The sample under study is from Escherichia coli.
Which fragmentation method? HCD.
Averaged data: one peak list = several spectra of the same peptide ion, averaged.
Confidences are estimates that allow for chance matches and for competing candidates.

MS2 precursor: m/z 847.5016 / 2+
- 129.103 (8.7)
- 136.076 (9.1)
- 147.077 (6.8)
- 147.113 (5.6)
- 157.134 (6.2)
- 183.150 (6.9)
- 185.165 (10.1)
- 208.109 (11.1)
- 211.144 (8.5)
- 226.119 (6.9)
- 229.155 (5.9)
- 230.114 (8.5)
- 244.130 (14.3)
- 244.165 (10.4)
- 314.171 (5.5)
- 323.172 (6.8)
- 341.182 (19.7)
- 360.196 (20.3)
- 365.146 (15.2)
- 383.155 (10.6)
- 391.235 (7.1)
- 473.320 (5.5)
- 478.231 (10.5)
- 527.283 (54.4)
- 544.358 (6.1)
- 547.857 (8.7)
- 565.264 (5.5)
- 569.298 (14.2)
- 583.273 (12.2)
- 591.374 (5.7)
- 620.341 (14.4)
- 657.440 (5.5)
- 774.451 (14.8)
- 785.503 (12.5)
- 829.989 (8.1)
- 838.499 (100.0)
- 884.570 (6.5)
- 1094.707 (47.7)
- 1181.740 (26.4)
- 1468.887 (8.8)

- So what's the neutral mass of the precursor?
  1692.989 Da = 2 × (m/z − 1.00728).

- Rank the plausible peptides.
  QPSSLSPLVQLAGIRK
Probability: 99%

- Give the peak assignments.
  129.103	y1-H2O
147.113	y1
183.150	PL-CO internal
208.109	b2-H2O
211.144	PL internal
226.119	b2
383.155	b4-NH3
473.320	y4
544.358	y5
547.857	y10++
569.298	PSSLSP internal
583.273	b6-NH3
591.374	y11++
657.440	y6
774.451	b15++
785.503	y7
838.499	precursor-H2O++
884.570	y8
1094.707	y10
1181.740	y11
1468.887	y14

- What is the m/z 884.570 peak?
  m/z 884.570 is due to y8, that is, the last 8 residues (VQLAGIRK), charge 1+.

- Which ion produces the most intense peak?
  The m/z 838.499 peak is precursor-H2O++, meaning the whole peptide after loss of water.

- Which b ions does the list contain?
  b2 and b15.

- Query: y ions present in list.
  y1, y4, y5, y6, y7, y8, y10, y11 and y14.